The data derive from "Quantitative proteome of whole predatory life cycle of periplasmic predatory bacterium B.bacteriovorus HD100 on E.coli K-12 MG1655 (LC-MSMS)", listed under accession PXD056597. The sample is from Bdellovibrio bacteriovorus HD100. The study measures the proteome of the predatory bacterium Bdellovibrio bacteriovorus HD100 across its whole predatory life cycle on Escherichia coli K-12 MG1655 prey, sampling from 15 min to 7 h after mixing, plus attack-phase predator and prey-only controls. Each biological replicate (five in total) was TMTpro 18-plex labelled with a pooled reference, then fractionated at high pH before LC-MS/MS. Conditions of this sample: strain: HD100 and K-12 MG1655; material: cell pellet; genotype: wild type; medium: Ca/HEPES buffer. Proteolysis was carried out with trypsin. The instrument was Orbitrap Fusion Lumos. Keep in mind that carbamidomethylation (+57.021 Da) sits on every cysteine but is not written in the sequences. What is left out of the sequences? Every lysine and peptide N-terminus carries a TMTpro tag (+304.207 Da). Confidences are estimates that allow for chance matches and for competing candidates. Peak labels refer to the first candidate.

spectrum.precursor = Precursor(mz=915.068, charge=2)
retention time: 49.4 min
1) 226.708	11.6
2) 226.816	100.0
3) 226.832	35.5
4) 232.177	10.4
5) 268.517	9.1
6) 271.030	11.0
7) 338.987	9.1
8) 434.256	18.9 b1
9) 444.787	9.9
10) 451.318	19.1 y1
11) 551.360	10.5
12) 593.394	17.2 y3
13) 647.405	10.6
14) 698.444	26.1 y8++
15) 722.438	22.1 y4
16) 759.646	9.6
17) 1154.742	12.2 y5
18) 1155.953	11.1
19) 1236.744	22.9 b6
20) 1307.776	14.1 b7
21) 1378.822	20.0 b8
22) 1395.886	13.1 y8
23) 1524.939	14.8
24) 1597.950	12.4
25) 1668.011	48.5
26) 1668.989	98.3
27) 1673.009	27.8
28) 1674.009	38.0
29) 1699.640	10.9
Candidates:
- EGALKEAAK | 0.99
Calculated mass: 1828.1240 Da; Intensity explained: 27%; Bonds covered: 6 of 8; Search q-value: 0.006; Species: Bdellovibrio bacteriovorus; Neutral mass: 1828.121 Da; Order not shown by the fragments: G2-L4